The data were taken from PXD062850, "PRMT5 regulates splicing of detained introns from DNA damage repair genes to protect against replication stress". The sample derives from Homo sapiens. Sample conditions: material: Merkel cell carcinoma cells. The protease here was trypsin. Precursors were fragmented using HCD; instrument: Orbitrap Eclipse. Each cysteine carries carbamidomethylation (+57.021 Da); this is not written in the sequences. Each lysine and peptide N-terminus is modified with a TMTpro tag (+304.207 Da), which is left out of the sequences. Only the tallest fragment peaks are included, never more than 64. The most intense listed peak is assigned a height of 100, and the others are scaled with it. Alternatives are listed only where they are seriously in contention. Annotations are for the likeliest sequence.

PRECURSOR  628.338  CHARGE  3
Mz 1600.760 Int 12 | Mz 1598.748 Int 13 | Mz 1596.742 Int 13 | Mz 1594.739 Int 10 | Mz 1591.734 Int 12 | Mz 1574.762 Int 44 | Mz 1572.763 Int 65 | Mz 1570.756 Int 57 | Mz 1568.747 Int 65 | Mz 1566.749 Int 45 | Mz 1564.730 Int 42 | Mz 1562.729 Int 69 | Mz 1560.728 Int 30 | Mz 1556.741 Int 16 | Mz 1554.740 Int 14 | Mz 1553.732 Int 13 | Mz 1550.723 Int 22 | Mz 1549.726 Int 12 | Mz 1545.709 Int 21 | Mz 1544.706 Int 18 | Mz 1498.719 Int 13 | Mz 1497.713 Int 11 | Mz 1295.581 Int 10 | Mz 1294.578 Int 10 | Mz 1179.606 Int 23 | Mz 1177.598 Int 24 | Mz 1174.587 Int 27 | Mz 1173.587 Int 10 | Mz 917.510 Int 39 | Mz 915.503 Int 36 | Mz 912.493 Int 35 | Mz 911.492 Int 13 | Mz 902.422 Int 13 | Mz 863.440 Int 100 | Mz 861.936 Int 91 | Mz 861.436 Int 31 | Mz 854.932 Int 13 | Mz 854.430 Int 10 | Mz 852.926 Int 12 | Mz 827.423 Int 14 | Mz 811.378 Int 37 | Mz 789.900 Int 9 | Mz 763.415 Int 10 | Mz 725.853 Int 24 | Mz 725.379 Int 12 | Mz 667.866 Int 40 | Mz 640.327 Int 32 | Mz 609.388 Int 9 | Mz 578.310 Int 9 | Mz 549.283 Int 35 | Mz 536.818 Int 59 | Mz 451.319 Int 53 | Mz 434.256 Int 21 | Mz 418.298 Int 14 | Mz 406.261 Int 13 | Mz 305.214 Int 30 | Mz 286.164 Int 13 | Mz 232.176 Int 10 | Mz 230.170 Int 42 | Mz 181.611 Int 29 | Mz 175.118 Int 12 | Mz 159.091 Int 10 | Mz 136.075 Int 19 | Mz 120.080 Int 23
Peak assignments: -
Candidate sequences: no confident match
Neutral mass: 1881.992 Da